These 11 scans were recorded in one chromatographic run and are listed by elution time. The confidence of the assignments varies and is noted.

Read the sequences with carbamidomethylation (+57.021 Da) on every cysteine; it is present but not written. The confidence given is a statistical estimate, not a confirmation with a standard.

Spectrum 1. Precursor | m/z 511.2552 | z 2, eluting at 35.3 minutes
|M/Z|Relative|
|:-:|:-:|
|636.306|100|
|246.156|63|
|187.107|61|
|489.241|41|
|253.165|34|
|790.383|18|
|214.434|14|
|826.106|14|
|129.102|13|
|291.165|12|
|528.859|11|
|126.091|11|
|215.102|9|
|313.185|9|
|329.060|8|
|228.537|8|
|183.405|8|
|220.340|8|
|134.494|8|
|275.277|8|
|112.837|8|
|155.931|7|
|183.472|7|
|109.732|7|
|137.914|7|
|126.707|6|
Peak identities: 126.091 (imm. K(ac)-NH3); 187.107 (a2); 215.102 (b2); 246.156 (y2); 489.241 (y5); 636.306 (y6)
Peptide call: DVK(+42.01)FGADAR isolated at M+1 0.90

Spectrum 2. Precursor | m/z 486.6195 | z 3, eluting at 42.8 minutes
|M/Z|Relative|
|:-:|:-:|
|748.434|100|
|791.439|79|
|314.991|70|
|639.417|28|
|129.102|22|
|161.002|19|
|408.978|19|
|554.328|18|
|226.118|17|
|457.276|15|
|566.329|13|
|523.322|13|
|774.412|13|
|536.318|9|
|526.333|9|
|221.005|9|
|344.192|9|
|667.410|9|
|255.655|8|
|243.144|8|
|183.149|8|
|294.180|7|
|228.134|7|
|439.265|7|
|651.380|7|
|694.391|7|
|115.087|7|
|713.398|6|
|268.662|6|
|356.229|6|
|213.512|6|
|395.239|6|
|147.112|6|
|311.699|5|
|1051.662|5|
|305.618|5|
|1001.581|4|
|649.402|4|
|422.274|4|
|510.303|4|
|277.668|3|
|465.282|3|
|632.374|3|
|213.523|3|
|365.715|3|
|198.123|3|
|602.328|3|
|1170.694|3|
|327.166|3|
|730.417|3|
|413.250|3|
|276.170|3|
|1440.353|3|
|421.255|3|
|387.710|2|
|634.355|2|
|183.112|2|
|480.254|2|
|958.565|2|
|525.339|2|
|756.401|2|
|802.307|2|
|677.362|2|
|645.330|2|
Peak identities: 129.102 (y1-H2O); 147.112 (y1); 228.134 (b2); 268.662 (b5-H2O++); 276.170 (y2-H2O); 277.668 (b5++); 294.180 (y2); 327.166 (internal PQT); 344.192 (internal NKT); 356.229 (b3); 387.710 (y6-NH3++); 439.265 (b4-H2O); 457.276 (b4); 465.282 (y3); 526.333 (a5); 536.318 (b5-H2O); 554.328 (b5); 566.329 (y4); 639.417 (a6); 645.330 (internal PQTK(+43.01)F); 649.402 (b6-H2O); 667.410 (b6); 677.362 (y5-NH3); 694.391 (y5); 774.412 (y6-NH3); 791.439 (y6); 1001.581 (y8)
Peptide call: LNKTPIPQTK(+43.01)FK 0.90

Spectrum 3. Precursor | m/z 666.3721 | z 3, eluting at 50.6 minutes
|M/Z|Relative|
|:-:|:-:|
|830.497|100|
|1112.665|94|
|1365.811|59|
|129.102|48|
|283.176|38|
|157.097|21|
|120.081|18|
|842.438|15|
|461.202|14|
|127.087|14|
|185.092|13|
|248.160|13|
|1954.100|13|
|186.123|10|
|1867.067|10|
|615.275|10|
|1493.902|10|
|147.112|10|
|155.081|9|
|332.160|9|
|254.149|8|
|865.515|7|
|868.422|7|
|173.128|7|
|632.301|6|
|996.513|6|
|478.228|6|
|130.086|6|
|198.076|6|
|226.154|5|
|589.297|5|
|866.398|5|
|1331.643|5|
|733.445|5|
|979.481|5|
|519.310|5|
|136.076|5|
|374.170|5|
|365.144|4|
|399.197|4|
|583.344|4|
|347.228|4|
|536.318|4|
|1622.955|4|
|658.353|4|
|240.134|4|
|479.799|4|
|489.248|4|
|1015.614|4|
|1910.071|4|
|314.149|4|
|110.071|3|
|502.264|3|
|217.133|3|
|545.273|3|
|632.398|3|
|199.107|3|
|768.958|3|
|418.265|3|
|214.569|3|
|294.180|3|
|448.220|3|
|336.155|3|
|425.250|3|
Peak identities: 120.081 (imm. F); 127.087 (internal PG-CO); 129.102 (y1-H2O); 130.086 (y1-NH3); 147.112 (y1); 155.081 (internal PG); 157.097 (a2); 185.092 (b2); 186.123 (internal GK); 199.107 (internal PT); 226.154 (internal KP); 248.160 (y2); 254.149 (internal PGV); 283.176 (internal PGK); 314.149 (b3-H2O); 332.160 (b3); 347.228 (y3); 374.170 (internal PFE); 418.265 (y4); 425.250 (internal K(+43.01)PGV); 448.220 (internal FEK(+43.01)); 461.202 (b4); 479.799 (y9++); 519.310 (y5); 536.318 (internal PGVPGK); 545.273 (internal PFEK(+43.01)); 583.344 (internal PTITAV); 615.275 (b5-NH3); 632.301 (b5); 632.398 (y6); 733.445 (y7); 768.958 (y15++); 830.497 (y8); 868.422 (b8-NH3); 1015.614 (y10); 1112.665 (y11); 1365.811 (y14); 1910.071 (y18)
Peptide call: SPFEK(+43.01)PGVPGKPTITAVTK 0.90

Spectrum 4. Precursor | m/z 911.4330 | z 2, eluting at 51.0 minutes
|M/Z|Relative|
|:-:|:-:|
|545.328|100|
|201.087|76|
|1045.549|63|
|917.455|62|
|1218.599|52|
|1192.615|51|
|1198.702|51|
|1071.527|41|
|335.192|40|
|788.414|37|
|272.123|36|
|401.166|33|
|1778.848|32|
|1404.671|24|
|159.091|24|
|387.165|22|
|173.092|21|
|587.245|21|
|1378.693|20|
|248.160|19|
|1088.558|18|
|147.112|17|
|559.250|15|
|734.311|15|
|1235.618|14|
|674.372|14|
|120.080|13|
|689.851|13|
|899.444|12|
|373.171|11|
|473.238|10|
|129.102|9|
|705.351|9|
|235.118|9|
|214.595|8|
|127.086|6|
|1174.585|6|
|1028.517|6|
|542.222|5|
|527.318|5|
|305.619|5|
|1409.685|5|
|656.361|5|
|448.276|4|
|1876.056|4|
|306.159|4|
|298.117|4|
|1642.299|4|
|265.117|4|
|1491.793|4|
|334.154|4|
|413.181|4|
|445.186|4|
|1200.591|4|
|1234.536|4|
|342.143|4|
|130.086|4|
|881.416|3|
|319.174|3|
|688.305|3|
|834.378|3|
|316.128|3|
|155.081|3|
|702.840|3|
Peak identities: 120.080 (imm. F); 129.102 (y1-H2O); 130.086 (y1-NH3); 147.112 (y1); 159.091 (imm. W); 173.092 (a2); 201.087 (b2); 248.160 (y2); 272.123 (b3); 298.117 (internal EW-H2O); 306.159 (internal WF-CO); 316.128 (internal EW); 334.154 (internal WF); 335.192 (y3); 373.171 (a4); 387.165 (internal AEW); 401.166 (b4); 448.276 (y4); 527.318 (y5-H2O); 545.328 (y5); 559.250 (a5); 587.245 (b5); 656.361 (y6-H2O); 674.372 (y6); 734.311 (b6); 788.414 (y7); 899.444 (y8-H2O); 917.455 (y8)
Peptide call: AEAEWFK(+42.01)ENEPLSTK isolated at M+1 0.99

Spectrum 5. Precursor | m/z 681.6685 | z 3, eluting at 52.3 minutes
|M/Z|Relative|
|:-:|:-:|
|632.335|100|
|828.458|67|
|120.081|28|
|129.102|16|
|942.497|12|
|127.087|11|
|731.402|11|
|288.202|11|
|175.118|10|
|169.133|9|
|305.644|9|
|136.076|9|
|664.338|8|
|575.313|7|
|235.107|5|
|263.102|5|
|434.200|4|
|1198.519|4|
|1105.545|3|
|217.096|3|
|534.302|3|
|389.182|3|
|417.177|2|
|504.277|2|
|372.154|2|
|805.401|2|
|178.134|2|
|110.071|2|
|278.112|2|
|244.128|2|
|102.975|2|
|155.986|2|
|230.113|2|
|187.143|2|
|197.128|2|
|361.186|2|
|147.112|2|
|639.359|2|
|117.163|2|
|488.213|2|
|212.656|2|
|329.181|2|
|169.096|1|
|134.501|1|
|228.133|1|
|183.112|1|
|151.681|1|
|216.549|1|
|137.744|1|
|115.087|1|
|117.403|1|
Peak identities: 120.081 (imm. F); 136.076 (imm. Y); 169.133 (internal PV-CO); 175.118 (y1); 197.128 (internal PV); 228.133 (internal VGA); 235.107 (a2); 244.128 (y4-NH3++); 263.102 (b2); 278.112 (internal YN); 288.202 (y2); 504.277 (y4); 575.313 (y5); 632.335 (y6); 731.402 (y7); 805.401 (y14++); 828.458 (y8); 942.497 (y9)
Peptide call: FDK(+42.01)FNDKYNPVGASELR isolated at M+1 0.95

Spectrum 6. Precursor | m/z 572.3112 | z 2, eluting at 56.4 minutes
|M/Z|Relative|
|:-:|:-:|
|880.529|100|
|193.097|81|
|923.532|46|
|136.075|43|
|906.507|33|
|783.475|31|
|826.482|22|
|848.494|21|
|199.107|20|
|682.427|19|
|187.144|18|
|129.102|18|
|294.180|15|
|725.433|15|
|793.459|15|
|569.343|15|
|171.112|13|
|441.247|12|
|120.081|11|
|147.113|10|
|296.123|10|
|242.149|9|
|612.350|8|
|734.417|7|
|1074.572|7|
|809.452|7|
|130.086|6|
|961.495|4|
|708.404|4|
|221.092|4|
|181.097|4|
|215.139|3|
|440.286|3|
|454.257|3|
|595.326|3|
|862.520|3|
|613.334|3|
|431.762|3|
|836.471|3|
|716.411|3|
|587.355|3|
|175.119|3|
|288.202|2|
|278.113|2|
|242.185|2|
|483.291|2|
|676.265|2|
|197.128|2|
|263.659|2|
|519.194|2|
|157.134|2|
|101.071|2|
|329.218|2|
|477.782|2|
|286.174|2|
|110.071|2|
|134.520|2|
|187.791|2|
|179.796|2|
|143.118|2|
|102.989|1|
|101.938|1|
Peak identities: 120.081 (imm. F); 129.102 (y1-H2O); 130.086 (y1-NH3); 136.075 (imm. Y); 147.113 (y1); 171.112 (internal PT-CO); 181.097 (internal PT-H2O); 187.144 (internal TI-CO); 193.097 (a2); 197.128 (internal TI-H2O); 199.107 (internal PT); 215.139 (internal TI); 221.092 (b2); 294.180 (y2); 441.247 (y3); 483.291 (internal PTIK(+43.01)); 595.326 (y4-NH3); 612.350 (y4); 708.404 (y5-NH3); 725.433 (y5); 809.452 (y6-NH3); 826.482 (y6); 906.507 (y7-NH3); 923.532 (y7)
Peptide call: GYPTIK(+43.01)FFK 0.90

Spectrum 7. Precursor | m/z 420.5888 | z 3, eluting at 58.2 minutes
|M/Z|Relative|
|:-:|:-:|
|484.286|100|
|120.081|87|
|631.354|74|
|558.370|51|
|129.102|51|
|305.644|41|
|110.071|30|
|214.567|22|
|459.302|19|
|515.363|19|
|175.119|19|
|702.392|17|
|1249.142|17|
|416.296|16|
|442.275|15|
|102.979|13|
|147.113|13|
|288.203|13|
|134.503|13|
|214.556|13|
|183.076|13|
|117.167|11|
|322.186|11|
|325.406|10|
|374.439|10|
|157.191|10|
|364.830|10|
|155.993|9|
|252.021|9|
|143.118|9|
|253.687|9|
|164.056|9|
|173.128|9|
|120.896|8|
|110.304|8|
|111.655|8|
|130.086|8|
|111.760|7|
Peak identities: 120.081 (b2-NH3++); 143.118 (imm. K(ac)); 175.119 (y1); 288.203 (y2); 484.286 (b4); 631.354 (b5); 702.392 (b6)
Peptide call: RVIDFAVK(+42.01)IR isolated at M+1 0.90

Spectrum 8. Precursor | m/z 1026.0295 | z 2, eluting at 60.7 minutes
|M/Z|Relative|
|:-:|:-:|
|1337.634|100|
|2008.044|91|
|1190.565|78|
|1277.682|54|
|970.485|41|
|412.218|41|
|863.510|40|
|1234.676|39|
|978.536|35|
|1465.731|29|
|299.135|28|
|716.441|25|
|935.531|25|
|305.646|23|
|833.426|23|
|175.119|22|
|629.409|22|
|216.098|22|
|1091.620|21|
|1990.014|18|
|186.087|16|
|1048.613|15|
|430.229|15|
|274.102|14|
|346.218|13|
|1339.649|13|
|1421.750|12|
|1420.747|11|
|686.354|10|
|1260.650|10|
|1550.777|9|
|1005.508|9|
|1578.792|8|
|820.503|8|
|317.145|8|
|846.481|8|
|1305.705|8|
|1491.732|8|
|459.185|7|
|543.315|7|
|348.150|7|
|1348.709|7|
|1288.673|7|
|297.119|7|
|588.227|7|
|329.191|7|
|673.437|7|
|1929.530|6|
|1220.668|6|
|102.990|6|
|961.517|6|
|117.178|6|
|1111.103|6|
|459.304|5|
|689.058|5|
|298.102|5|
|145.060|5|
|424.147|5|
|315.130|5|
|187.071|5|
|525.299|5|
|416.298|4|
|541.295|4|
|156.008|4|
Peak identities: 175.119 (y1); 216.098 (b2); 299.135 (b3-H2O); 317.145 (b3); 329.191 (y3); 412.218 (b4-H2O); 430.229 (b4); 525.299 (b5-H2O); 543.315 (b5); 686.354 (y6); 833.426 (y7); 970.485 (y8); 1190.565 (y10); 1337.634 (y11); 1465.731 (b12)
Peptide call: NTTLLK(+42.01)FGYHFTQQGPR isolated at M+1 0.99

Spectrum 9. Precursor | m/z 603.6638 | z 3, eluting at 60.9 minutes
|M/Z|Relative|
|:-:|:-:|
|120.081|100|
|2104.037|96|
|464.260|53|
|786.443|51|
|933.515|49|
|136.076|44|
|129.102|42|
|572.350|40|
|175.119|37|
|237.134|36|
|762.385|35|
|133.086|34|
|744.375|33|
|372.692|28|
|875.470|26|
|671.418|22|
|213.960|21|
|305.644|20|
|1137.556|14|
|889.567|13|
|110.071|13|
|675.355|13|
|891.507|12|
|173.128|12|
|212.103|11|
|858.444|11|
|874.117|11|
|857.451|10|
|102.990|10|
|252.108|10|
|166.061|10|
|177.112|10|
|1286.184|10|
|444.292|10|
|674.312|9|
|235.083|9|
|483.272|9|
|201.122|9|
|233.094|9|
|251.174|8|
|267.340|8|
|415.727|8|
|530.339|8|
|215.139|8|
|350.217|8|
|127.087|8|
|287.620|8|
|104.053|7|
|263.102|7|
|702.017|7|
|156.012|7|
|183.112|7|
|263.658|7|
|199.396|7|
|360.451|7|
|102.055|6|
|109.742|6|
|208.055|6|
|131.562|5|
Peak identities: 110.071 (imm. H); 120.081 (imm. F); 173.128 (internal SL-CO); 175.119 (y1); 183.112 (internal SL-H2O); 201.122 (internal SL); 212.103 (internal NP); 237.134 (b2); 263.102 (internal FD); 350.217 (b3); 372.692 (b7-H2O++); 444.292 (y3); 464.260 (b4); 572.350 (y4); 671.418 (y5); 674.312 (internal PNSLFD); 675.355 (b6); 744.375 (b7-H2O); 762.385 (b7); 786.443 (y6); 858.444 (b8-NH3); 875.470 (b8); 933.515 (y7); 1137.556 (b10)
Peptide call: VHINPNSLFDVQVK(+42.01)R isolated at M+1 0.99

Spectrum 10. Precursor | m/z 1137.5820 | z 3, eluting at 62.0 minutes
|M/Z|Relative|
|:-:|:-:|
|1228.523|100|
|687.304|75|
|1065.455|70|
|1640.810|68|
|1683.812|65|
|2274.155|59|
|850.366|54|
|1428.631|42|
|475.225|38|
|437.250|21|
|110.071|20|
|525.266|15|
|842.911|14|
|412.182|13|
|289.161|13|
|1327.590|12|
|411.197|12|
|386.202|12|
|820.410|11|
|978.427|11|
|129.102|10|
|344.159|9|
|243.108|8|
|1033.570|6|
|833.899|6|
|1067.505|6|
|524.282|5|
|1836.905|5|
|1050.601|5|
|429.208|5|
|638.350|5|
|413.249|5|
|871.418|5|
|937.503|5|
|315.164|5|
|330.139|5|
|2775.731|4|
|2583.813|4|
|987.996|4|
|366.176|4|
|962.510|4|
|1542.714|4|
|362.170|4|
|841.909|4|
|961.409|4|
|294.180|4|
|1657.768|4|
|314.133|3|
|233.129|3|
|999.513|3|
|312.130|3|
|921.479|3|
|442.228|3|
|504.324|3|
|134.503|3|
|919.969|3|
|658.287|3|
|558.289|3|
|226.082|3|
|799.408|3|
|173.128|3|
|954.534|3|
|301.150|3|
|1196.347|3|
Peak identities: 226.082 (b2-NH3); 243.108 (b2); 289.161 (y3); 301.150 (internal NSV); 312.130 (b3-H2O); 314.133 (internal PDT); 330.139 (b3); 344.159 (y7++); 362.170 (internal TPY); 411.197 (b4-H2O); 412.182 (b4-NH3); 429.208 (b4); 442.228 (internal KPDT); 475.225 (y5); 524.282 (b5-H2O); 525.266 (b5-NH3); 638.350 (b6-NH3); 687.304 (y7); 850.366 (y8); 961.409 (y9-NH3); 978.427 (y9); 1033.570 (b18-NH3++); 1065.455 (y10); 1228.523 (y11); 1327.590 (y12); 1428.631 (y13)
Peptide call: QNSVLLQK(+42.01)LKPDTPYTITVYSQYPDGEGGR isolated at M+1 0.55 or QNSVLLQKLK(+42.01)PDTPYTITVYSQYPDGEGGR isolated at M+1 0.30
Localization is not certain.

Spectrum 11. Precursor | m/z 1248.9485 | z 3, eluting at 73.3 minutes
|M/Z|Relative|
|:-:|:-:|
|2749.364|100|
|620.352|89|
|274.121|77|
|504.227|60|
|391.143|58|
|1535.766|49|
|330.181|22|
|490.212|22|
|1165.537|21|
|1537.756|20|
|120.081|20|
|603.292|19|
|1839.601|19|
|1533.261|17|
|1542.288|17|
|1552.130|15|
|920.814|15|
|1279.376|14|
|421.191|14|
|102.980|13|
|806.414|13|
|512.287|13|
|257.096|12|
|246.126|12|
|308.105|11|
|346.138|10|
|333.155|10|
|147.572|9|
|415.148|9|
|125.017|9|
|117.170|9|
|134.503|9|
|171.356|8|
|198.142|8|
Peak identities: 120.081 (imm. F); 246.126 (a2); 274.121 (b2); 308.105 (internal CF); 333.155 (internal QGF); 421.191 (b3); 504.227 (b4-H2O); 603.292 (b5-H2O); 620.352 (y5); 806.414 (y7); 1165.537 (y10); 1535.766 (y14)
Peptide call: LCFTVQGFPTPVVQWYK(+42.01)DGSLICQAGEPGKYR isolated at M+1 0.60

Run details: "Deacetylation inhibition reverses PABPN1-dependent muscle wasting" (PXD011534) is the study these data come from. Organism(s): Mus musculus. Conditions of this sample: genotype: PABPN1 knockdown (shRNA); extract: acetyl-lysine peptide enrichment. Proteolytic enzyme: trypsin. Measured on Q Exactive.